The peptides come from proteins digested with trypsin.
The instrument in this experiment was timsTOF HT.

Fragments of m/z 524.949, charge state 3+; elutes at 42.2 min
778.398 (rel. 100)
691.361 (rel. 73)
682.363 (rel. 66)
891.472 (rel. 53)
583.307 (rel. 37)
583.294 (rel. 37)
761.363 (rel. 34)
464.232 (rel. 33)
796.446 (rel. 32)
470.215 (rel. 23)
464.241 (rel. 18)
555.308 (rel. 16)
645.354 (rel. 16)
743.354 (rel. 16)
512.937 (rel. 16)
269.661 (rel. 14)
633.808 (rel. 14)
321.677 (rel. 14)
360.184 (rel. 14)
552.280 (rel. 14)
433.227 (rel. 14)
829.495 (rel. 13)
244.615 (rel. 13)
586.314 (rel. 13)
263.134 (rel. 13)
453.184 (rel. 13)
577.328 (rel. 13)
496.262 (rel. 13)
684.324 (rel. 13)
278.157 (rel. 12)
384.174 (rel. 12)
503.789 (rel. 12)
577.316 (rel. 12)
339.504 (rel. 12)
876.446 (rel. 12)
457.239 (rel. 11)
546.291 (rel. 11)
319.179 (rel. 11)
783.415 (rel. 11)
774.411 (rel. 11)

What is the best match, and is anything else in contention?
GFHQIVLSNLTDTK (near certain, 99%)

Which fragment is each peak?
| m/z | ion |
|---|---|
| 433.227 | b8-NH3++ |
| 453.184 | b4-NH3 |
| 464.232 | y4 |
| 470.215 | b4 |
| 546.291 | b10-H2O++ |
| 555.308 | b10++ |
| 577.316 | y5 |
| 583.294 | b5 |
| 682.363 | b6 |
| 691.361 | y6 |
| 761.363 | y7-NH3 |
| 778.398 | y7 |
| 891.472 | y8 |

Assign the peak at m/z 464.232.
The peak at m/z 464.232 is the ion y4, which here means the last 4 residues (TDTK), charge 1+.

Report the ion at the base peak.
m/z 778.398, ion y7, the last 7 residues (SNLTDTK), charge 1+.

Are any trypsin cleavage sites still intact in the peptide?
Missed sites: 0.

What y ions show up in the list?
y4, y5, y6, y7 and y8.